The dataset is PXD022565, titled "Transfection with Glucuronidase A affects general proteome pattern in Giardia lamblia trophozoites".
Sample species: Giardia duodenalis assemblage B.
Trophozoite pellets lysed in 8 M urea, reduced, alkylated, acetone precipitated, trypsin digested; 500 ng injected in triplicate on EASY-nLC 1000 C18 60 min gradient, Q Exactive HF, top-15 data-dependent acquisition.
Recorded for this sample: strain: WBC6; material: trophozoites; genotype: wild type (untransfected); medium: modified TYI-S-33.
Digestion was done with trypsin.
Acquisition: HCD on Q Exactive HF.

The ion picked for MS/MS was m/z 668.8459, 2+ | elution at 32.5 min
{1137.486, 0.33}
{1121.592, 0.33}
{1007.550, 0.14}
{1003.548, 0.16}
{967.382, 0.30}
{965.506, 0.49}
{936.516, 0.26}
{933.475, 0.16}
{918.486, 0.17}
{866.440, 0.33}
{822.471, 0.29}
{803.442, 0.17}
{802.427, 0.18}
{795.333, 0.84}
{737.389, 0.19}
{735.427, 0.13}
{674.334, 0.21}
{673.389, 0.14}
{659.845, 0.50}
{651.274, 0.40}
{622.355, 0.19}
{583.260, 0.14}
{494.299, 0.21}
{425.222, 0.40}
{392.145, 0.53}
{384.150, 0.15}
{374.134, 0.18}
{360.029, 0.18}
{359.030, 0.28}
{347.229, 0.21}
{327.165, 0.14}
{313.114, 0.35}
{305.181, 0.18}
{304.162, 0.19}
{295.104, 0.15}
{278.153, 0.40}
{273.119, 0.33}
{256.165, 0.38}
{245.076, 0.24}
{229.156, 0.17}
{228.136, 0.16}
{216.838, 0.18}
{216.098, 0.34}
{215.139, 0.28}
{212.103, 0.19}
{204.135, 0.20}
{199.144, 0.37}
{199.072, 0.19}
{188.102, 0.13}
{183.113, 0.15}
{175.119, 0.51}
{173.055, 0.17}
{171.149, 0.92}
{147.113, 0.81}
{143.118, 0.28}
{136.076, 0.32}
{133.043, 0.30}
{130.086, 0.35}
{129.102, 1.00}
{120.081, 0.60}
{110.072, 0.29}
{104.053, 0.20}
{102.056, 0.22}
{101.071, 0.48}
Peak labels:
101.071	a1+
120.081	immonium F
129.102	y1-H2O+
130.086	y1-NH3+
147.113	y1+
188.102	a2+
199.072	b2-NH3+
216.098	b2+
273.119	int. SNA
313.114	b3-NH3+
347.229	y3+
384.150	b4-NH3+
494.299	y4+
622.355	y5+
659.845	p-H2O++
822.471	y7+
936.516	y8+
1007.550	y9+
1121.592	y10+
Shortlist:
1) QSNANSLQFSLK	99%
Mods: none; Monoisotopic mass: 1335.6783 Da; Precursor error: -0.8 ppm; Explained intensity: 35%; Neutral mass: 1335.677 Da; Residues whose order the peaks leave open: Q1-S2, S6-L7, S10-L11